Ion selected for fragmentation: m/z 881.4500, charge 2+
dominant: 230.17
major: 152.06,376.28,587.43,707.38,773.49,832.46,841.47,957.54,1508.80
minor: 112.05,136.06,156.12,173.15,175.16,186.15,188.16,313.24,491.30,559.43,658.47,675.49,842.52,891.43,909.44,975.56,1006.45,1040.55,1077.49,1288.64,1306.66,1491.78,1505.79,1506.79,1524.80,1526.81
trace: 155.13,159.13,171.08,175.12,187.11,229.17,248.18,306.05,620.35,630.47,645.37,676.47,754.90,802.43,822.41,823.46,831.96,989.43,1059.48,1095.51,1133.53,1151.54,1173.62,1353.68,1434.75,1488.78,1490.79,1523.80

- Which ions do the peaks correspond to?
  376.28 is y1 +K[+229.1629], 491.30 is y2 +D, 620.35 is y3 +E, 707.38 is y4 +S, 822.41 is y5 +D, 587.43 is b1 +[+229.1629]-K[+229.1629], 658.47 is b2 +A, 773.49 is b3 +D, 891.43 is y6-H3PO4, 1006.45 is y7-H3PO4, 1077.49 is y8-H3PO4, 842.52 is b4-H3PO4, 957.54 is b5-H3PO4, 1173.62 is b7-H3PO4, 1288.64 is b8-H3PO4, 559.43 is a1, 630.47 is a2, 832.46 is precursor-H3PO4++, 230.17 is intact tag

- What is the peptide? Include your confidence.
  [+229.1629]-K[+229.1629]ADS[+79.9663]DSEDK[+229.1629] - 99%

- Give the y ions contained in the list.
  y1, y2, y3, y4 and y5.

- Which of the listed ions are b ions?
  b1, b2 and b3.